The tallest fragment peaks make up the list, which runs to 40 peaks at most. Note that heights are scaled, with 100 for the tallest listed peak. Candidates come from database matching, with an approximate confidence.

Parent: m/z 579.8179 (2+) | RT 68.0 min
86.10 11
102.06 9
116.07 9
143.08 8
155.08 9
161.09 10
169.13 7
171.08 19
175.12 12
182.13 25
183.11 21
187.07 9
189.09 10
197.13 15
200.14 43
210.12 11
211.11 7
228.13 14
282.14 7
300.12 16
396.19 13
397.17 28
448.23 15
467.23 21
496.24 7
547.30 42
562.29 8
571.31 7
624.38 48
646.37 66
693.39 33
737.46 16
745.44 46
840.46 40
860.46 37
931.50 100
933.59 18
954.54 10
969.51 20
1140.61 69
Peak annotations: 187.07 internal AD | 200.14 a2 | 210.12 b2-H2O | 211.11 b2-NH3 | 228.13 b2 | 282.14 b3-NH3 | 396.19 b4-H2O | 397.17 b4-NH3 | 448.23 y3 | 496.24 b5-NH3 | 547.30 y4 | 646.37 y5 | 693.39 b7-H2O | 745.44 y6 | 860.46 y7 | 931.50 y8 | 954.54 b9
Leading candidate: QVADVVVSRW [firm, 99%]
Modifications: none
Calculated mass: 1157.6193 Da
Mass error: +1.7 ppm
Backbone bonds with an ion: 7 of 9
From protein: Fatty acid synthase (FASN, P49327)
Residues: 1074-1083
Organism: Homo sapiens

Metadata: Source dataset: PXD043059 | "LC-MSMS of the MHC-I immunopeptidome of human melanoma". Origin (species): Homo sapiens. Sample conditions: extract: MHC class I immunoprecipitated peptides. Measurement was carried out with no protease digestion. Instrument: orbitrap.